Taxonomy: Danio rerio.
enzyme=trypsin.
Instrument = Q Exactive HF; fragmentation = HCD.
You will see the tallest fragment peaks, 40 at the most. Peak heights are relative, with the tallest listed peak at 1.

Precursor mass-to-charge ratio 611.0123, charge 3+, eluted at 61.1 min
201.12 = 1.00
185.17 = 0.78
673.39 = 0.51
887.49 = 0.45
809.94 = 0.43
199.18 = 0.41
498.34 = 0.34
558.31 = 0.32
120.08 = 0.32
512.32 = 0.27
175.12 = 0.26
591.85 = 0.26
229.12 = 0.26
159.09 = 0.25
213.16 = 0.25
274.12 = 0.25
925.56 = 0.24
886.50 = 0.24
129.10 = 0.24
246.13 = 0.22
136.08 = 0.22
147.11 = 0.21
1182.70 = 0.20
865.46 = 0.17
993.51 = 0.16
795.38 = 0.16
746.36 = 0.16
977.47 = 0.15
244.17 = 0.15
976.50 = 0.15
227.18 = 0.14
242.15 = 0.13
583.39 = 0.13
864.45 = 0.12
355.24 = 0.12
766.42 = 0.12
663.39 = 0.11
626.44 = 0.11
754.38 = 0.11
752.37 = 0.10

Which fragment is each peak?
175.12 y1
498.34 y4
626.44 y5
925.56 y8
1182.70 y11
591.85 y11^2
673.39 y12^2
766.42 y13^2
809.94 y14^2
213.16 b2
185.17 a2
136.08 imm(Y)
159.09 imm(W)

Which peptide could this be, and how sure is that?
LVSWYGSLGNQKPIIR, firm, 99%